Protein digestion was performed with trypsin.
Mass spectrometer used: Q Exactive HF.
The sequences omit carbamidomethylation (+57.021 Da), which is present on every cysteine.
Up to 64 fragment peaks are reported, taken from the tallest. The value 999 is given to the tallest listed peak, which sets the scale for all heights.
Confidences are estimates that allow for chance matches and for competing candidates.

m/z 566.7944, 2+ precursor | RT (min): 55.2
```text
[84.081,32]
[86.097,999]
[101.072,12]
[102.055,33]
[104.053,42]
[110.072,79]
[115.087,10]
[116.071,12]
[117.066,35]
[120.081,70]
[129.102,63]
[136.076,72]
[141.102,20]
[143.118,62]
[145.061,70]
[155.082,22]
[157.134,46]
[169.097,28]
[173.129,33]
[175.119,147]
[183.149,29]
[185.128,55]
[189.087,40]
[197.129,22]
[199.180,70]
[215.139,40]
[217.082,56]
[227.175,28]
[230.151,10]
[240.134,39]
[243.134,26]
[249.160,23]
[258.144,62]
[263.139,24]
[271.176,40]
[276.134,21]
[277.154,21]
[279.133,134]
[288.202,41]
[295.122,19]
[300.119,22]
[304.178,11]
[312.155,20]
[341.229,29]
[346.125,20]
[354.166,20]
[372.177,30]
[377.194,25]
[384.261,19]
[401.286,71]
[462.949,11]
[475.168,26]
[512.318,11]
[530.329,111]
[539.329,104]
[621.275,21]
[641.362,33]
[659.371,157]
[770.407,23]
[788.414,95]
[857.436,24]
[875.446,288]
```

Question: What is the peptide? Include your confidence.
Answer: SGLSEEELLR - 99%

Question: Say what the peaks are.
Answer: 86.097 L/I immonium; 102.055 E immonium; 117.066 a2; 145.061 b2; 175.119 y1; 189.087 SE-CO internal; 199.180 LL-CO internal; 215.139 EL-CO internal; 217.082 SE internal; 227.175 LL internal; 230.151 a3; 240.134 b3-H2O; 243.134 EL internal; 258.144 b3; 271.176 y2-NH3; 288.202 y2; 346.125 SEE internal; 354.166 EEL-H2O internal; 372.177 EEL internal; 384.261 y3-NH3; 401.286 y3; 475.168 SEEE internal; 512.318 y4-H2O; 530.329 y4; 641.362 y5-H2O; 659.371 y5; 770.407 y6-H2O; 788.414 y6; 857.436 y7-H2O; 875.446 y7

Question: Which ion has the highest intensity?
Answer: m/z 86.097 is L/I immonium: the immonium ion of leucine or isoleucine.

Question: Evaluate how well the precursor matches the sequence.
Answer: Calculated m/z: 566.7959; error: -2.6 ppm.